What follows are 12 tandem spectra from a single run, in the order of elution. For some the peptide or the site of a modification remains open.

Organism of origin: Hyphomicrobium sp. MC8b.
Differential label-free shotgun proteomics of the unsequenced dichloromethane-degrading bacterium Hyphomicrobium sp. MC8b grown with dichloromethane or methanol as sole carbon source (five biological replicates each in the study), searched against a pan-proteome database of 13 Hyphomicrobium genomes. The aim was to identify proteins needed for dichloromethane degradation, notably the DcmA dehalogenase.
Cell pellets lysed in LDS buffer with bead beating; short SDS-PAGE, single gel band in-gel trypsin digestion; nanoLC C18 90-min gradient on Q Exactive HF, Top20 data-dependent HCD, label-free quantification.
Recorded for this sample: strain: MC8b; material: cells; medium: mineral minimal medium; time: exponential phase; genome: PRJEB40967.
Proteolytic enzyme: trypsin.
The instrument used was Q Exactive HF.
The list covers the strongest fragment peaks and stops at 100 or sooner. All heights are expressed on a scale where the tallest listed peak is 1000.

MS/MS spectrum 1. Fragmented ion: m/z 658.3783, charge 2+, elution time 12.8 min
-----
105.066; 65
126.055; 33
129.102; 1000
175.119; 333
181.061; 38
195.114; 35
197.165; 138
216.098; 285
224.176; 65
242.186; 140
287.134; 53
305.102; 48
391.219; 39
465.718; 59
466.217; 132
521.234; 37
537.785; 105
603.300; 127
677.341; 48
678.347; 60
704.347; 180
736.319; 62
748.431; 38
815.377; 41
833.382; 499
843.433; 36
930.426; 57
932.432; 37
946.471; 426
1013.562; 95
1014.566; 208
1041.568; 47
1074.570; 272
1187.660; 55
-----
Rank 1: KLKLETGHYAR - secure
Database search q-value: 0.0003
Annotation:
175.12: y1
603.30: y5
704.35: y6
946.47: y8
1074.57: y9
537.79: y9^2
1187.66: y10
242.19: b2
815.38: y7-H2O
224.18: b2-H2O

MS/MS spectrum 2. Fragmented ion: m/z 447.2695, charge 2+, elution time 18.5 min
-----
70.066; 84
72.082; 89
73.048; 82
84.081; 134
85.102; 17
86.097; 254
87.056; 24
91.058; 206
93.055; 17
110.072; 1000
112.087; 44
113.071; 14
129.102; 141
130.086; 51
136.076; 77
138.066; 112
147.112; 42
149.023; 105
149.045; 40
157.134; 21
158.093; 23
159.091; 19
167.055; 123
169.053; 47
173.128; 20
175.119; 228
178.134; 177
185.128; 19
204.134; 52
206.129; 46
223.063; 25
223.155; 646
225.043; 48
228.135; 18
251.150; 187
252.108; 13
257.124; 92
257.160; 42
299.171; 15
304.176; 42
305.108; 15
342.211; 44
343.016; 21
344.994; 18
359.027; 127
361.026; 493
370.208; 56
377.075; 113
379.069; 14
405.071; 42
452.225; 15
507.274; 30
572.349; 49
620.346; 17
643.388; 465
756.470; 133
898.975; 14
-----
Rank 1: HIAANLVR - secure
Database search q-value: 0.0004
Annotation:
175.12: y1
572.35: y5
643.39: y6
756.47: y7
251.15: b2
507.27: b5
620.35: b6
158.09: y1-NH3
257.16: y2-NH3
304.18: b3-H2O
223.16: a2
157.13: int. IA-CO
185.13: int. IA
228.14: int. NL
257.12: int. AAN
299.17: int. ANL
370.21: int. IAAN
72.08: Imm-V
86.10: Imm-L/I
87.06: Imm-N
110.07: Imm-H
112.09: Imm-R-NH3

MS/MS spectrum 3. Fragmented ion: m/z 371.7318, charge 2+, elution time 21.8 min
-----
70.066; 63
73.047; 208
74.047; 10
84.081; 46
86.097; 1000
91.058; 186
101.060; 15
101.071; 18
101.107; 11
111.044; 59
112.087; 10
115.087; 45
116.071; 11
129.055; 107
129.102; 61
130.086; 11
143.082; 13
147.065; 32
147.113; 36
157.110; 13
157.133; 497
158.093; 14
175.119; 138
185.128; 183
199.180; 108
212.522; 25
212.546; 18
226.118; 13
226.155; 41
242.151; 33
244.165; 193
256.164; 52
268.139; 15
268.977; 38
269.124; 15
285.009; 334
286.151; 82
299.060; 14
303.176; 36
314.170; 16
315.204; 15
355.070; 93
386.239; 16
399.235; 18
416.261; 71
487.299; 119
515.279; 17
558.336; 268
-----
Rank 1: ALAAIQR - favoured; alternatively AIAAIQR - outside chance
The I/L forms fit the peaks equally well.
Annotation, assuming the first:
175.12: y1
303.18: y2
416.26: y3
487.30: y4
558.34: y5
185.13: b2
256.16: b3
158.09: y1-NH3
286.15: y2-NH3
399.24: y3-NH3
157.13: a2
115.09: int. AA-CO
143.08: int. AA
242.15: int. IQ
86.10: Imm-L/I
101.07: Imm-Q
112.09: Imm-R-NH3

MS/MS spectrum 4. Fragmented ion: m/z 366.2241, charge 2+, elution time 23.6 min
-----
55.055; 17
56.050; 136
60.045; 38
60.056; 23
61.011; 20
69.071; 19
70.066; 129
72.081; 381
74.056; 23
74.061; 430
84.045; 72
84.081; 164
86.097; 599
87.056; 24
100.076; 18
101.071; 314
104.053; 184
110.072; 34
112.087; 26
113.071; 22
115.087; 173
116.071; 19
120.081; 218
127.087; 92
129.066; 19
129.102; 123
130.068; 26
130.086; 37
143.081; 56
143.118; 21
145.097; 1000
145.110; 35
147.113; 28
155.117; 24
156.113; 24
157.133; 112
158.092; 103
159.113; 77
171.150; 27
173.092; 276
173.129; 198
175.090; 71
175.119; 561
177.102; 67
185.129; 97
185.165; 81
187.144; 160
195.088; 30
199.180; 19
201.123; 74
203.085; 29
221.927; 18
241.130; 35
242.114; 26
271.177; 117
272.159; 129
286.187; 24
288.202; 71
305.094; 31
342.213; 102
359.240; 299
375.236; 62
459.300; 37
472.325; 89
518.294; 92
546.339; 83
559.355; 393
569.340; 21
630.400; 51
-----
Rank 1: TASIAIR - secure
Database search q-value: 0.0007
Annotation:
175.12: y1
288.20: y2
359.24: y3
472.33: y4
559.36: y5
173.09: b2
158.09: y1-NH3
271.18: y2-NH3
342.21: y3-NH3
242.11: b3-H2O
74.06: a1
145.10: a2
157.13: int. IA-CO
173.13: int. SI-CO
185.13: int. IA
201.12: int. SI
272.16: int. ASI
60.05: Imm-S
86.10: Imm-L/I
112.09: Imm-R-NH3

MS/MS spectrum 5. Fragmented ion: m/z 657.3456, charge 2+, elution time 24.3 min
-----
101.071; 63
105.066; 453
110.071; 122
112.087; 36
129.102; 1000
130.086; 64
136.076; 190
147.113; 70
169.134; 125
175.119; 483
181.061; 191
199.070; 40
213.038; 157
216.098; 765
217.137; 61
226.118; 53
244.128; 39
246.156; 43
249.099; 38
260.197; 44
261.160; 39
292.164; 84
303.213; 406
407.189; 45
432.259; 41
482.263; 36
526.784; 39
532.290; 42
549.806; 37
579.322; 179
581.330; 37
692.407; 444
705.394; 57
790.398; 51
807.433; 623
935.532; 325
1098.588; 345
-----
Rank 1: SQYKDIFEKR - secure
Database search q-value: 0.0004
Annotation:
175.12: y1
303.21: y2
432.26: y3
579.32: y4
692.41: y5
807.43: y6
935.53: y7
1098.59: y8
549.81: y8^2
216.10: b2
790.40: y6-NH3
199.07: b2-NH3
244.13: int. KD
261.16: int. IF
292.16: int. YK
407.19: int. YKD
101.07: Imm-Q
112.09: Imm-R-NH3
136.08: Imm-Y

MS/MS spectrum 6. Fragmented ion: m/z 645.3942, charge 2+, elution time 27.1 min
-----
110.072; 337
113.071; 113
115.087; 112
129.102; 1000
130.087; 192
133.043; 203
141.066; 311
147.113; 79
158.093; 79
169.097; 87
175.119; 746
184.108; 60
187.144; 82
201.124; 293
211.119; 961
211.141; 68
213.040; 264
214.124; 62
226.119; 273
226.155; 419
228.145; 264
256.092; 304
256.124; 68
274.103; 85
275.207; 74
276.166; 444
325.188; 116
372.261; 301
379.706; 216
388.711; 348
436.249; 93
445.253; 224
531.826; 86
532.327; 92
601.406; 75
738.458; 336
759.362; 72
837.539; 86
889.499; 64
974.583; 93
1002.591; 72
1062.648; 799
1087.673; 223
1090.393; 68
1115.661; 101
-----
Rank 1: ARPQVHSLLLR - secure
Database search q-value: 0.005
Annotation:
175.12: y1
601.41: y5
738.46: y6
837.54: y7
1062.65: y9
531.83: y9^2
228.15: b2
388.71: b7^2
889.50: b8
445.25: b8^2
1002.59: b9
1115.66: b10
158.09: y1-NH3
211.12: b2-NH3
379.71: b7-H2O^2
436.25: b8-H2O^2
974.58: a9
1087.67: a10
201.12: int. SL
226.12: int. PQ
325.19: int. PQV
110.07: Imm-H
532.33: y9^2 M+1

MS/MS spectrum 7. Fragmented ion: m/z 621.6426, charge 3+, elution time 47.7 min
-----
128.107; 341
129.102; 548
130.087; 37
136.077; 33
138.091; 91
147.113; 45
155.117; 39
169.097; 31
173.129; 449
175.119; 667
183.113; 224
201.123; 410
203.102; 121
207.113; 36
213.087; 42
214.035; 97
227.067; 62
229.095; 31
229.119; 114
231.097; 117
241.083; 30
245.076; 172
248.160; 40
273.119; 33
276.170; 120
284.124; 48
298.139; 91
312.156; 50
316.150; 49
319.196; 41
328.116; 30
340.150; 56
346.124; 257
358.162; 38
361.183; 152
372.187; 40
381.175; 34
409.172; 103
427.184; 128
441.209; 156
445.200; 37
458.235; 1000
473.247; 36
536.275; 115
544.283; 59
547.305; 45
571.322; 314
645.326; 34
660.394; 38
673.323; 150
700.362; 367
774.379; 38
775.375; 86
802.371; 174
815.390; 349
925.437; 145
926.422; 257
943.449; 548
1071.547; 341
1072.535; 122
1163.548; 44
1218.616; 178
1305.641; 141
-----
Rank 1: VTEDLSFKQDELPADR - secure
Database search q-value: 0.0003
Annotation:
175.12: y1
361.18: y3
458.24: y4
571.32: y5
700.36: y6
815.39: y7
943.45: y8
1071.55: y9
536.28: y9^2
1218.62: y10
1305.64: y11
201.12: b2
1163.55: b10
273.12: y2-NH3
441.21: y4-NH3
925.44: y8-H2O
926.42: y8-NH3
183.11: b2-H2O
312.16: b3-H2O
427.18: b4-H2O
173.13: a2
169.10: int. PA
203.10: int. TE-CO
213.09: int. TE-H2O
227.07: int. ED-H2O
229.12: int. DL
231.10: int. TE
245.08: int. ED
276.17: int. FK
284.12: int. PAD
298.14: int. DLS-H2O
316.15: int. DLS
328.12: int. TED-H2O
340.15: int. EDL-H2O
346.12: int. TED
358.16: int. EDL
372.19: int. KQD

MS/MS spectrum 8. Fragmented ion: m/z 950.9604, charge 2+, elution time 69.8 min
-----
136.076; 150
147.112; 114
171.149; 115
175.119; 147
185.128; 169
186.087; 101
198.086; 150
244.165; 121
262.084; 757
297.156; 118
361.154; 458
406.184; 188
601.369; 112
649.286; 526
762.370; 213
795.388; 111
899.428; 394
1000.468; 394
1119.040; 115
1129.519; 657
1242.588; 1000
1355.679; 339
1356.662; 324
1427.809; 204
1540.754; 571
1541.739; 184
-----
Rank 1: M(+15.99)NVGQILETHLGWAC(+57.02)R - secure
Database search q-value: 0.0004
Annotation:
175.12: y1
406.18: y3
649.29: y5
762.37: y6
899.43: y7
1000.47: y8
1129.52: y9
1242.59: y10
1355.68: y11
1540.75: y13
262.08: b2
361.15: b3
198.09: b2-CH4SO
297.16: b3-CH4SO
186.09: int. GQ

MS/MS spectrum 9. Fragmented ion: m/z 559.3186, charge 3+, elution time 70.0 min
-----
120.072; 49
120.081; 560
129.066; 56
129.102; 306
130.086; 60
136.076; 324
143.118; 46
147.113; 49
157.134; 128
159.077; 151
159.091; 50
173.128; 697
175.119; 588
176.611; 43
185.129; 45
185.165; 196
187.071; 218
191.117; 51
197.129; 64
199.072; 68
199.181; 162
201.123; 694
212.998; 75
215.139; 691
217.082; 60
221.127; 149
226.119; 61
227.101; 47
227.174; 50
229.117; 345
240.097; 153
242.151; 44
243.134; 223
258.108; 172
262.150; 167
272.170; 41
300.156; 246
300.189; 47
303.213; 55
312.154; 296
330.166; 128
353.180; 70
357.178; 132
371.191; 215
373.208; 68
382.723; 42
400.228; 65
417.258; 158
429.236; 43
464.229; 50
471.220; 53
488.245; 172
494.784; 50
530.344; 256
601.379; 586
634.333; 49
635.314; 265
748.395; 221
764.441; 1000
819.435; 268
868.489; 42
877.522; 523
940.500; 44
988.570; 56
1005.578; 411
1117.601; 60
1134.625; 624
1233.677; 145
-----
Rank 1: IESLVEQLYAINKR - secure
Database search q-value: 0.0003
Annotation:
175.12: y1
303.21: y2
417.26: y3
530.34: y4
601.38: y5
764.44: y6
382.72: y6^2
877.52: y7
1005.58: y8
1134.63: y9
1233.68: y10
243.13: b2
330.17: b3
400.23: y3-NH3
988.57: y8-NH3
494.78: y8-NH3^2
1117.60: y9-NH3
312.15: b3-H2O
215.14: a2
157.13: int. AI-CO
173.13: int. SL-CO
185.13: int. AI
199.07: int. ES-H2O
201.12: int. SL
217.08: int. ES
229.12: int. VE
240.10: int. EQ-H2O
242.15: int. QL
258.11: int. EQ
300.19: int. SLV
353.18: int. EQL-H2O
357.18: int. VEQ
371.19: int. EQL
429.24: int. ESLV
136.08: Imm-Y

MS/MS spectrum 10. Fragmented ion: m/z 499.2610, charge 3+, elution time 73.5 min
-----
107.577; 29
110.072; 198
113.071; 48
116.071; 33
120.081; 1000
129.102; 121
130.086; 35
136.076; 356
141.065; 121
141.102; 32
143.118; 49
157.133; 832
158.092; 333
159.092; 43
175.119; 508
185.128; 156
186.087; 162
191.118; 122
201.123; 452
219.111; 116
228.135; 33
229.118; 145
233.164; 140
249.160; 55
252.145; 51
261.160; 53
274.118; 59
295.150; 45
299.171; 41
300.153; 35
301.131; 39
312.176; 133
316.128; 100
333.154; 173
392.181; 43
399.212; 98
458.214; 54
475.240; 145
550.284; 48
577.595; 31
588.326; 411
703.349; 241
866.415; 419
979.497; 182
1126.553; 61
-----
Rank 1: ALNAFLYDIYHR - secure
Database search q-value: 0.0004
Annotation:
175.12: y1
312.18: y2
475.24: y3
588.33: y4
703.35: y5
866.42: y6
979.50: y7
185.13: b2
299.17: b3
158.09: y1-NH3
295.15: y2-NH3
458.21: y3-NH3
157.13: a2
186.09: int. NA
191.12: int. AF-CO
201.12: int. DI-CO
219.11: int. AF
228.14: int. LN
229.12: int. DI
233.16: int. FL-CO
261.16: int. FL
301.13: int. YH
333.15: int. NAF
392.18: int. LYD
110.07: Imm-H
120.08: Imm-F
136.08: Imm-Y

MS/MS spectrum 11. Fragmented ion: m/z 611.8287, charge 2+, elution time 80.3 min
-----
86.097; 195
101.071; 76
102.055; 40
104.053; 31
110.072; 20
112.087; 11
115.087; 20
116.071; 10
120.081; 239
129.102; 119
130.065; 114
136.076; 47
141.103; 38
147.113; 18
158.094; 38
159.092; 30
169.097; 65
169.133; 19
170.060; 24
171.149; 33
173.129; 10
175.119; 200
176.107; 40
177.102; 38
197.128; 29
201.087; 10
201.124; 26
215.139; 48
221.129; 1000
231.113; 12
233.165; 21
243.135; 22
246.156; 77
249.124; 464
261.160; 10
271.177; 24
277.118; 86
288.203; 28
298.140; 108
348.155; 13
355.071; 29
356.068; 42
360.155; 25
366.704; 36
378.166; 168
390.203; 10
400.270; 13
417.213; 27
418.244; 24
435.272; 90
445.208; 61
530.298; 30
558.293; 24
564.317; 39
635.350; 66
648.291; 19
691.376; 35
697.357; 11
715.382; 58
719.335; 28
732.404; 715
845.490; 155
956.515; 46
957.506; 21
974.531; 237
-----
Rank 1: TFELPAEFLR - secure
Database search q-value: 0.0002
Annotation:
175.12: y1
288.20: y2
435.27: y3
564.32: y4
635.35: y5
732.40: y6
366.70: y6^2
845.49: y7
974.53: y8
249.12: b2
378.17: b3
158.09: y1-NH3
271.18: y2-NH3
418.24: y3-NH3
715.38: y6-NH3
956.52: y8-H2O
957.51: y8-NH3
231.11: b2-H2O
360.16: b3-H2O
221.13: a2
141.10: int. PA-CO
169.10: int. PA
201.09: int. AE
215.14: int. EL-CO
233.17: int. FL-CO
243.14: int. EL
261.16: int. FL
277.12: int. FE
298.14: int. PAE
348.16: int. AEF
390.20: int. FEL
445.21: int. PAEF
558.29: int. PAEFL
86.10: Imm-L/I
102.06: Imm-E
112.09: Imm-R-NH3
120.08: Imm-F

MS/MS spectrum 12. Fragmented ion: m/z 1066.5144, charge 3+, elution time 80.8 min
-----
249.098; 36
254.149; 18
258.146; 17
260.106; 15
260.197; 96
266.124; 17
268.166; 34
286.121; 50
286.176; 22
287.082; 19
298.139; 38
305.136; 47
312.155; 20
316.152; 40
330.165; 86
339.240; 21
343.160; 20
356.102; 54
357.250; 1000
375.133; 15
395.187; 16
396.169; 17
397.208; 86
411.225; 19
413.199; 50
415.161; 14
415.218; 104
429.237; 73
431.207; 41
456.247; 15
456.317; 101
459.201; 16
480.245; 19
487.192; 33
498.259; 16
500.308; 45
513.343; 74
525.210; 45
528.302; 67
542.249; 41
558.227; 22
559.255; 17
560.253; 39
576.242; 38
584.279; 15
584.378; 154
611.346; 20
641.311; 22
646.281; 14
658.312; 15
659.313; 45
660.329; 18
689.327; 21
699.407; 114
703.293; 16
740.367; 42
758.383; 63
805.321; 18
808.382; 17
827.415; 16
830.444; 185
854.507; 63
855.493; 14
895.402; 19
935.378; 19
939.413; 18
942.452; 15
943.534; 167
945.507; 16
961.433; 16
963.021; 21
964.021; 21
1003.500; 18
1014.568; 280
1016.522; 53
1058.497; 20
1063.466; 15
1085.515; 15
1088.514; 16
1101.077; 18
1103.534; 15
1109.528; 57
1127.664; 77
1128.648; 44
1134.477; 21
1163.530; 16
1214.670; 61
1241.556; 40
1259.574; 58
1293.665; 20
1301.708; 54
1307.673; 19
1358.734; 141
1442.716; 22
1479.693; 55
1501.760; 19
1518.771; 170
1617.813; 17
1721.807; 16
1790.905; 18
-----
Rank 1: VVSEITESNGSSSMATVC(+57.02)GSSLALMDAGVPLK - secure
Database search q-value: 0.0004
Annotation:
260.20: y2
357.25: y3
456.32: y4
513.34: y5
584.38: y6
699.41: y7
830.44: y8
943.53: y9
1014.57: y10
1127.66: y11
1214.67: y12
1301.71: y13
1358.73: y14
1518.77: y15
1617.81: y16
286.18: b3
415.22: b4
528.30: b5
758.38: b7
1103.53: b11
1479.69: b15
339.24: y3-H2O
1501.76: y15-NH3
268.17: b3-H2O
397.21: b4-H2O
611.35: b6-H2O
827.42: b8-H2O
942.45: b9-NH3
1085.52: b11-H2O
1259.57: b13-H2O
500.31: a5
254.15: int. GVP
260.11: int. VC(+57.02)
298.14: int. VSE-H2O
312.16: int. SEI-H2O
316.15: int. VSE
330.17: int. SEI
343.16: int. DAGV
375.13: int. MDAG
429.24: int. VSEI